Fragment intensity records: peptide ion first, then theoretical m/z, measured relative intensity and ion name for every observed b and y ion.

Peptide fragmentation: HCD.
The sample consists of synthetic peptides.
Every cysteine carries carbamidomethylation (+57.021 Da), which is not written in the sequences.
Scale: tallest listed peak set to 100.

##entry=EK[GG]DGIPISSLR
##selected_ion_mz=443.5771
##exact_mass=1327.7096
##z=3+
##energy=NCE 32
175.119 : 9 = y1+
288.203 : 2 = y2+
336.706 : 24 = y6++
372.188 : 6 = b2+
375.235 : 7 = y3+
462.267 : 100 = y4+
487.215 : 2 = b3+
544.236 : 1 = b4+
575.351 : 39 = y5+
657.320 : 15 = b5+
672.404 : 41 = y6+
END

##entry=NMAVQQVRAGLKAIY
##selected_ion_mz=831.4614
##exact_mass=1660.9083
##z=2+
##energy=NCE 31
182.081 : 4 = y1+
246.091 : 76 = b2+
295.165 : 6 = y2+
317.128 : 87 = b3+
416.196 : 21 = b4+
494.297 : 8 = y4+
528.274 : 4 = b10++
544.255 : 4 = b5+
584.816 : 2 = b11++
623.867 : 3 = y11++
648.864 : 8 = b12++
672.313 : 5 = b6+
673.401 : 4 = y12++
684.382 : 100 = b13++
708.920 : 9 = y13++
735.440 : 1 = y7+
740.924 : 28 = b14++
771.382 : 3 = b7+
774.440 : 2 = y14++
891.541 : 11 = y8+
927.483 : 6 = b8+
990.609 : 8 = y9+
998.520 : 4 = b9+
1055.542 : 5 = b10+
1118.668 : 11 = y10+
1168.625 : 17 = b11+
1246.727 : 21 = y11+
1296.720 : 7 = b12+
1345.795 : 12 = y12+
1367.758 : 4 = b13+
1416.832 : 9 = y13+
END

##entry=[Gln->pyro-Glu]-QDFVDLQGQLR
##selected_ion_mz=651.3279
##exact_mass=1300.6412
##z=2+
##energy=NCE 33
175.119 : 24 = y1+
227.066 : 2 = b2+
288.203 : 16 = y2+
374.135 : 32 = b3+
416.262 : 6 = y3+
473.203 : 31 = b4+
473.283 : 76 = y4+
588.230 : 28 = b5+
601.342 : 71 = y5+
714.426 : 49 = y6+
829.453 : 100 = y7+
928.521 : 10 = y8+
END

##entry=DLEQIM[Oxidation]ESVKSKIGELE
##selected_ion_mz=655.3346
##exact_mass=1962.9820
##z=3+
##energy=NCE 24
148.060 : 7 = y1+
229.118 : 40 = b2+
261.145 : 2 = y2+
358.161 : 16 = b3+
452.261 : 1 = y8++
486.219 : 8 = b4+
545.311 : 4 = y10++
560.293 : 1 = y5+
599.304 : 5 = b5+
609.832 : 6 = y11++
683.350 : 34 = y12++
739.892 : 46 = y13++
775.420 : 3 = y7+
803.921 : 63 = y14++
852.430 : 2 = b15++
868.443 : 100 = y15++
903.515 : 2 = y8+
908.972 : 3 = b16++
END

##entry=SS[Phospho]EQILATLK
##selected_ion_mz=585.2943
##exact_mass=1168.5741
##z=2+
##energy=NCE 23
147.113 : 23 = y1+
255.038 : 13 = b2+
260.197 : 19 = y2+
361.245 : 42 = y3+
384.080 : 5 = b3+
393.758 : 4 = y7++
432.282 : 70 = y4+
458.279 : 4 = y8++
512.139 : 12 = b4+
545.366 : 100 = y5+
625.223 : 15 = b5+
658.450 : 74 = y6+
738.307 : 6 = b6+
786.508 : 49 = y7+
809.344 : 5 = b7+
915.551 : 16 = y8+
END

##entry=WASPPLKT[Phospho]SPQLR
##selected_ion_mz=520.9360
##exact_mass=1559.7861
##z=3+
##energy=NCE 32
175.119 : 13 = y1+
257.161 : 10 = y4++
258.124 : 23 = b2+
345.156 : 8 = b3+
416.262 : 9 = y3+
455.231 : 9 = y7++
513.314 : 40 = y4+
600.346 : 53 = y5+
608.826 : 100 = y10++
652.345 : 39 = b6+
687.861 : 30 = y12++
1119.592 : 12 = y9+
END

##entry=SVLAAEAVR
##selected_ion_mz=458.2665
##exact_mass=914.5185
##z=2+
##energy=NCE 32
175.119 : 15 = y1+
187.108 : 69 = b2+
274.187 : 4 = y2+
300.192 : 19 = b3+
345.224 : 19 = y3+
365.216 : 2 = y7++
371.229 : 3 = b4+
474.267 : 19 = y4+
545.304 : 75 = y5+
616.341 : 100 = y6+
729.425 : 100 = y7+
END